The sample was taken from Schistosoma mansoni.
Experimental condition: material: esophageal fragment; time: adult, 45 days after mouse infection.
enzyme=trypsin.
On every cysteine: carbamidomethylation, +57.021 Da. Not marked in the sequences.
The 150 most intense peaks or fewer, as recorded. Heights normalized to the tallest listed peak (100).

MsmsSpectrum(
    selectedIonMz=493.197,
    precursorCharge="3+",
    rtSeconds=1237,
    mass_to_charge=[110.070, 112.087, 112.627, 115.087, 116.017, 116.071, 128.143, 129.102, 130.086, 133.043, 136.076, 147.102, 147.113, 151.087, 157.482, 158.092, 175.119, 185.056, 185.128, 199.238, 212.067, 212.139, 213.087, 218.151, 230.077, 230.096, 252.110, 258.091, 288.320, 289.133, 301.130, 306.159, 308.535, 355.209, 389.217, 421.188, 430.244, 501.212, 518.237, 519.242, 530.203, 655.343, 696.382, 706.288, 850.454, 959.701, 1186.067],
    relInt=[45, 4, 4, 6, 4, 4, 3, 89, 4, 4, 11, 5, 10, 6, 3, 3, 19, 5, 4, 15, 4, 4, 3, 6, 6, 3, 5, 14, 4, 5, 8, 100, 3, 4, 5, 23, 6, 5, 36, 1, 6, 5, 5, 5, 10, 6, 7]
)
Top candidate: DNYHNGDGSPDMR - secure
Mods: none
Calculated monoisotopic mass: 1476.5688 Da
Backbone bonds with an ion: 6 of 12
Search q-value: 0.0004
Protein: Y-box binding protein (Q27277)
Location: 203-215
Neutral mass: 1476.569 Da
Explained peaks:
110.07: Imm-H
112.09: Imm-R-NH3
136.08: Imm-Y
158.09: y1-NH3
175.12: y1
212.07: b2-H2O
213.09: PD internal
230.08: b2
252.11: HN internal
289.13: y2-NH3
301.13: YH internal
306.16: y2
421.19: y3
501.21: y4-NH3
518.24: y4
519.24: y4 13C
530.20: b4